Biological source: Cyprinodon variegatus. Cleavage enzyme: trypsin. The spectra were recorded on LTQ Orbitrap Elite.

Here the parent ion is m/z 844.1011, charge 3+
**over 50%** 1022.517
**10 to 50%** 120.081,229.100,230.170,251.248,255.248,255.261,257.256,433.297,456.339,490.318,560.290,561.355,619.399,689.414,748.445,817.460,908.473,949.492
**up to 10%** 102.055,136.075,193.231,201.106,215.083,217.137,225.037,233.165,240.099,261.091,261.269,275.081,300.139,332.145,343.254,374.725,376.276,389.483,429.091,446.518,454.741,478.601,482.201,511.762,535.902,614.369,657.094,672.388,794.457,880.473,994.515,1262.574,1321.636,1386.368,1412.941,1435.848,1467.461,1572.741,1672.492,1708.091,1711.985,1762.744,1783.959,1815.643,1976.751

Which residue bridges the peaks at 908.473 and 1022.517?
Gap of 114.044 observed, consistent with residue mass 114.043 for asparagine (N).

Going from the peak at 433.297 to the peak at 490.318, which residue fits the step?
The gap amounts to 57.021; the matching residue is glycine (G) at residue mass 57.021.

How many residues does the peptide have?
Peptide length = 18 residues.

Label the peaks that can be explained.
102.055 = imm(E), 120.081 = imm(F), 136.075 = imm(Y), 201.106 = internal PM-CO, 229.100 = internal PM, 230.170 = cleaved tag, 261.091 = internal ME, 275.081 = internal C[Carbamidomethyl]N, 300.139 = internal PMA, 343.254 = b1, 376.276 = y1, 433.297 = y2, 456.339 = b2, 490.318 = y3, 560.290 = internal PMAFI, 561.355 = y4, 619.399 = b3, 672.388 = y5-NH3, 689.414 = y5, 748.445 = b4, 908.473 = b5, 949.492 = y7, 1022.517 = b6, 1321.636 = b9

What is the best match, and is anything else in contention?
[TMT6plex]-LLYEC[Carbamidomethyl]NPMAFIMEQAGGK[TMT6plex]
Chance of being right: 99%

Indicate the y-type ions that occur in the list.
y1, y2, y3, y4, y5 and y7.

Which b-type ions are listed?
b1, b2, b3, b4, b5, b6 and b9.

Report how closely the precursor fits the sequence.
Expected m/z 844.1018; deviation -0.8 ppm.